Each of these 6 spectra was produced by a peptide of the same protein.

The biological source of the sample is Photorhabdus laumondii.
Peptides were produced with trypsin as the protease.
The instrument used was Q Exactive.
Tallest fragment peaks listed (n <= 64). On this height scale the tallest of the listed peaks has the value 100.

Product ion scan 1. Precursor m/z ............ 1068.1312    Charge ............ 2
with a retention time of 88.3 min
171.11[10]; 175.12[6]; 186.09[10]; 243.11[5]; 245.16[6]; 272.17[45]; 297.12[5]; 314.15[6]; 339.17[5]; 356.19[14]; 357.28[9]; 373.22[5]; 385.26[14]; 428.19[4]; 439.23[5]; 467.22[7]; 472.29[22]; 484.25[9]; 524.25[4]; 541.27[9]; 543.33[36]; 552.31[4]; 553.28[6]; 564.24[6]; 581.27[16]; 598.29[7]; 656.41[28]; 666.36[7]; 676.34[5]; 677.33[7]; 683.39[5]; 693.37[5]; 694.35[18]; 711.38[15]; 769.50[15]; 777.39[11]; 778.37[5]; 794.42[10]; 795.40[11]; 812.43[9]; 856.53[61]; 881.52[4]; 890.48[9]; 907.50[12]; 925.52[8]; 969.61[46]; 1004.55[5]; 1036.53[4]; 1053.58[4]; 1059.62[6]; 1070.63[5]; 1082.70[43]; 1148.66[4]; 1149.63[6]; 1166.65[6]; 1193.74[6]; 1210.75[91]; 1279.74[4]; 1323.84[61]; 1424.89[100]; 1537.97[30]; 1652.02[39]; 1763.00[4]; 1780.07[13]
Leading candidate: GIGQQNLTIQLISLLASIPR
Match confidence: high, 99%
Fragment annotation: 171.11 b2+, 175.12 y1+, 186.09 int GQ, 243.11 int QN, 272.17 y2+, 314.15 int GQQ, 339.17 b4-NH3+, 356.19 b4+, 385.26 y3+, 428.19 int GQQN, 467.22 b5-NH3+, 472.29 y4+, 484.25 b5+, 543.33 y5+, 581.27 b6-NH3+, 598.29 b6+, 656.41 y6+, 683.39 a7+, 693.37 b7-H2O+, 694.35 b7-NH3+, 711.38 b7+, 769.50 y7+, 794.42 b8-H2O+, 795.40 b8-NH3+, 812.43 b8+, 856.53 y8+, 907.50 b9-H2O+, 925.52 b9+, 969.61 y9+, 1053.58 b10+, 1059.62 parent-NH3++, 1082.70 y10+, 1149.63 b11-NH3+, 1166.65 b11+, 1193.74 y11-NH3+, 1210.75 y11+, 1279.74 b12+, 1323.84 y12+, 1424.89 y13+, 1537.97 y14+, 1652.02 y15+, 1780.07 y16+

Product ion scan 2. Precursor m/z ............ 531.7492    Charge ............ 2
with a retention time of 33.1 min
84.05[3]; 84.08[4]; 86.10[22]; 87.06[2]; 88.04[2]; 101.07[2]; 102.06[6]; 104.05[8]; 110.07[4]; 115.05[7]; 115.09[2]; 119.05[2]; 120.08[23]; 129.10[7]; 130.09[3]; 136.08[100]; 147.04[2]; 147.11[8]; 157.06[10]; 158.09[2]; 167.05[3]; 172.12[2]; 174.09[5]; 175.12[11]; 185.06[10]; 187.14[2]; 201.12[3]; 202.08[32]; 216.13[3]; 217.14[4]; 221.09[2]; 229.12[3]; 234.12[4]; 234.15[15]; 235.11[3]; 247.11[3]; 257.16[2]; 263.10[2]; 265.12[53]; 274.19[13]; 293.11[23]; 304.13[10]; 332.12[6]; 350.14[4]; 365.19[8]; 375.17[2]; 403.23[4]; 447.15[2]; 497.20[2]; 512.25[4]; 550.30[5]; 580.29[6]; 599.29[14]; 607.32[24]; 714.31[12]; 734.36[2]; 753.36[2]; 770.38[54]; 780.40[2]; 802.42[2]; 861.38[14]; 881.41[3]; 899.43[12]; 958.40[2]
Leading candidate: YEYGFEVR
Match confidence: high, 99%
Fragment annotation: 84.05 imm(E-H2O), 102.06 imm(E), 120.08 imm(F), 136.08 imm(Y), 158.09 y1-NH3+, 175.12 y1+, 201.12 int EV-CO, 221.09 int YG, 229.12 int EV, 257.16 y2-NH3+, 265.12 a2+, 274.19 y2+, 293.11 b2+, 332.12 int EYG-H2O, 350.14 int EYG, 403.23 y3+, 497.20 int EYGF, 550.30 y4+, 607.32 y5+, 753.36 y6-NH3+, 770.38 y6+, 881.41 y7-H2O+, 899.43 y7+

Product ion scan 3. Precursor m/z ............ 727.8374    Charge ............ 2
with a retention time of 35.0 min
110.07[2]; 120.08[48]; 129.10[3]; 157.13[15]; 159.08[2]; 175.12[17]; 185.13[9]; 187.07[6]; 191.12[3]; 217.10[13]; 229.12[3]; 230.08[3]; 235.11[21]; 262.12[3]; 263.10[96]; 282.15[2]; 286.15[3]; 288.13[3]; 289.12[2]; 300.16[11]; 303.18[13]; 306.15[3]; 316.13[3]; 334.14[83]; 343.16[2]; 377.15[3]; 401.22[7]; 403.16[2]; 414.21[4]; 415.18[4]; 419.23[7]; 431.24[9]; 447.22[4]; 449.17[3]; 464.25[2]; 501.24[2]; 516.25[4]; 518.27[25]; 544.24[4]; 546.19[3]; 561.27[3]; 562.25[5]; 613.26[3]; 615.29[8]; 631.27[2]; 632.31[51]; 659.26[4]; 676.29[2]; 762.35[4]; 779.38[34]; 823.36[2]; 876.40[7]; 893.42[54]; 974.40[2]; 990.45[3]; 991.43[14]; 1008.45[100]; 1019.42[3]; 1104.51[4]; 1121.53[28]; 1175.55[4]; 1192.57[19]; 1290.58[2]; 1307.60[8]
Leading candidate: FDALDNFNSQQR
Match confidence: high, 99%
Fragment annotation: 120.08 imm(F), 157.13 int AL-CO, 159.08 int DA-CO, 175.12 y1+, 185.13 int AL, 187.07 int DA, 229.12 int LD, 230.08 int DN, 235.11 a2+, 262.12 int NF, 263.10 b2+, 286.15 y2-NH3+, 300.16 int DAL, 303.18 y2+, 306.15 a3+, 316.13 b3-H2O+, 334.14 b3+, 343.16 int LDN, 377.15 int DNF, 414.21 y3-NH3+, 415.18 int DALD, 419.23 a4+, 431.24 y3+, 447.22 b4+, 501.24 y4-NH3+, 518.27 y4+, 544.24 b5-H2O+, 561.27 y9++, 562.25 b5+, 615.29 y5-NH3+, 632.31 y5+, 659.26 b6-NH3+, 676.29 b6+, 762.35 y6-NH3+, 779.38 y6+, 823.36 b7+, 876.40 y7-NH3+, 893.42 y7+, 990.45 y8-H2O+, 991.43 y8-NH3+, 1008.45 y8+, 1104.51 y9-NH3+, 1121.53 y9+, 1175.55 y10-NH3+, 1192.57 y10+, 1290.58 y11-NH3+, 1307.60 y11+

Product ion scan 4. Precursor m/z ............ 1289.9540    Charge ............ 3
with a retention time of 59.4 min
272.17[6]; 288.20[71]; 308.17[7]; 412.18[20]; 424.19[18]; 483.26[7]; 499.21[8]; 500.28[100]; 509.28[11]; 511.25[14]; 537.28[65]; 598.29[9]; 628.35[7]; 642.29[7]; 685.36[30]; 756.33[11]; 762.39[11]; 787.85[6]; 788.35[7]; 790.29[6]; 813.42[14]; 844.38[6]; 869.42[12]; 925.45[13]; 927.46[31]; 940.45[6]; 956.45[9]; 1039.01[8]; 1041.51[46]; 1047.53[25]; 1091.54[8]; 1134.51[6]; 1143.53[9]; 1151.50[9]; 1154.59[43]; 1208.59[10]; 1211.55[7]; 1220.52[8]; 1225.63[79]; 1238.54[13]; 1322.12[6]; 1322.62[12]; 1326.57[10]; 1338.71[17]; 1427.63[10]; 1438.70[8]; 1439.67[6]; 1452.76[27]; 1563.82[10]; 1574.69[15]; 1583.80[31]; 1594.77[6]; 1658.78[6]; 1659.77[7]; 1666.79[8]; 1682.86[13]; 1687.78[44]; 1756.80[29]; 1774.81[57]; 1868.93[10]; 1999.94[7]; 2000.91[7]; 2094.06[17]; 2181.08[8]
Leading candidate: TQHGIPQYGNDDTFLSPQGEVMNIALNNQGQPDIR
Match confidence: high, 99%
Fragment annotation: 288.20 y2+, 308.17 int HGI, 412.18 int PQGE, 424.19 b4+, 483.26 y4-NH3+, 500.28 y4+, 509.28 a5+, 511.25 int PQGEV, 537.28 b5+, 628.35 y5+, 642.29 int PQGEVM, 685.36 y6+, 762.39 b7+, 787.85 b14++, 788.35 b14++ isotope, 813.42 y7+, 844.38 b15++, 925.45 b8+, 927.46 y8+, 1039.01 y19-NH3++, 1041.51 y9+, 1047.53 y19++, 1134.51 b21-NH3++, 1154.59 y10+, 1211.55 b11+, 1225.63 y11+, 1322.12 b24++, 1322.62 b24++ isotope, 1326.57 b12+, 1338.71 y12+, 1427.63 b13+, 1452.76 y13+, 1574.69 b14+, 1583.80 y14+, 1659.77 a15+, 1682.86 y15+, 1687.78 b15+, 1756.80 b16-H2O+, 1774.81 b16+, 1868.93 y17+, 2094.06 y19+, 2181.08 y20+

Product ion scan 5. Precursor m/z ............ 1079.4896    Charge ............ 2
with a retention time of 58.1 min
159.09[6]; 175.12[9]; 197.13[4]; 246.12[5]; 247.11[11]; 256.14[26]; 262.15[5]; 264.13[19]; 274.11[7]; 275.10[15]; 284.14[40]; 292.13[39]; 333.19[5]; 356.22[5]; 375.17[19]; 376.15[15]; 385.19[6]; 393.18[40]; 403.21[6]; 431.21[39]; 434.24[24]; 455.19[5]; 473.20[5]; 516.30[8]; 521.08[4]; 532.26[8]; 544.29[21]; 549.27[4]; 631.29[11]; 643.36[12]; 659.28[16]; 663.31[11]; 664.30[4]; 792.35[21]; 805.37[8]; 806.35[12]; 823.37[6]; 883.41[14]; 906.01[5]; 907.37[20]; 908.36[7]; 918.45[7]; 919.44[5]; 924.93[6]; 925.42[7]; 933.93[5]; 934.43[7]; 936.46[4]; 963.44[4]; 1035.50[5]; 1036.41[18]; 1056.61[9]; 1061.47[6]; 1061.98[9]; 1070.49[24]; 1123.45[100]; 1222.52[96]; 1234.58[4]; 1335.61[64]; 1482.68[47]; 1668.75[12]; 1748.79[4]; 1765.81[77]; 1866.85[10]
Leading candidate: QYTPWFIVSEDENDTASR
Match confidence: high, 99%
Fragment annotation: 159.09 imm(W), 175.12 y1+, 256.14 int PW-CO, 262.15 y2+, 264.13 a2+, 275.10 b2-NH3+, 284.14 int PW, 292.13 b2+, 333.19 y3+, 375.17 b3-H2O+, 376.15 b3-NH3+, 385.19 int TPW, 393.18 b3+, 431.21 int PWF, 434.24 y4+, 473.20 b4-NH3+, 532.26 int TPWF, 544.29 int PWFI, 549.27 y5+, 643.36 int PWFIV, 659.28 b5-NH3+, 663.31 y6+, 664.30 y6+ isotope, 792.35 y7+, 805.37 b6-H2O+, 806.35 b6-NH3+, 823.37 b6+, 883.41 y15++, 907.37 y8+, 908.36 y8+ isotope, 918.45 b7-H2O+, 919.44 b7-NH3+, 924.93 y16-H2O++, 925.42 y16-NH3++, 933.93 y16++, 934.43 y16++ isotope, 936.46 b7+, 1036.41 y9+, 1070.49 parent-H2O++, 1123.45 y10+, 1222.52 y11+, 1234.58 b10-NH3+, 1335.61 y12+, 1482.68 y13+, 1668.75 y14+, 1748.79 y15-NH3+, 1765.81 y15+, 1866.85 y16+

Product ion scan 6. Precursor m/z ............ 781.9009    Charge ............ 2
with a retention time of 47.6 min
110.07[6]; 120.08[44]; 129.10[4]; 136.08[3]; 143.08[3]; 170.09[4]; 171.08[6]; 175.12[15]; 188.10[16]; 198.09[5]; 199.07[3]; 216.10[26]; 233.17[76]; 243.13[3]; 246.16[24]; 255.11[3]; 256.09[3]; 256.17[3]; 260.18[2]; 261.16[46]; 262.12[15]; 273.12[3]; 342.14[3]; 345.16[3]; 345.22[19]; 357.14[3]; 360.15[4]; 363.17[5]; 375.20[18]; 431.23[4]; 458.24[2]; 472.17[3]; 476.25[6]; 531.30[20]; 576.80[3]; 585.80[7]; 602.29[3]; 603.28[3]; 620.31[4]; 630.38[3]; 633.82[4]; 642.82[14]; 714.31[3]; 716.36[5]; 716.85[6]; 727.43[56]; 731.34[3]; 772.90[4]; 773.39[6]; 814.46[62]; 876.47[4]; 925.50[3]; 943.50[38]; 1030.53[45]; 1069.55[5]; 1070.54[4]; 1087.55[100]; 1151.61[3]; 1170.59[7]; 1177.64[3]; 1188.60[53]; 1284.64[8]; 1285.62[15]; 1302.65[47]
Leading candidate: LFNTGSESPVWVAR
Match confidence: high, 99%
Fragment annotation: 120.08 imm(F), 175.12 y1+, 188.10 int NT-CO, 198.09 int NT-H2O, 216.10 int NT, 233.17 a2+, 246.16 y2+, 255.11 int NTG-H2O, 261.16 b2+, 262.12 int FN, 273.12 int NTG, 345.16 int FNT-H2O, 345.22 y3+, 360.15 int NTGS, 363.17 int FNT, 375.20 b3+, 458.24 b4-H2O+, 476.25 b4+, 531.30 y4+, 585.80 y11-H2O++, 602.29 b6-H2O+, 603.28 b6-NH3+, 620.31 b6+, 630.38 y5+, 642.82 y12-H2O++, 716.36 y13-H2O++, 716.85 y13-NH3++, 727.43 y6+, 731.34 b7-H2O+, 772.90 parent-H2O++, 773.39 parent-NH3++, 814.46 y7+, 925.50 y8-H2O+, 943.50 y8+, 1030.53 y9+, 1069.55 y10-H2O+, 1070.54 y10-H2O+ isotope, 1087.55 y10+, 1170.59 y11-H2O+, 1188.60 y11+, 1284.64 y12-H2O+, 1285.62 y12-NH3+, 1302.65 y12+

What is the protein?
Virulence protein (GPY51_19940, A0A6L9JVW7).

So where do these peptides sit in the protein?
TQHGIPQYGNDDTFLSPQGEVMNIALNNQGQPDIR (83-117), YEYGFEVR (302-309), FDALDNFNSQQR (393-404), LFNTGSESPVWVAR (1123-1136), GIGQQNLTIQLISLLASIPR (1310-1329), QYTPWFIVSEDENDTASR (1466-1483).

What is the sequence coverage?
Residues covered: 107; residues in the protein: 1485; coverage: 7%.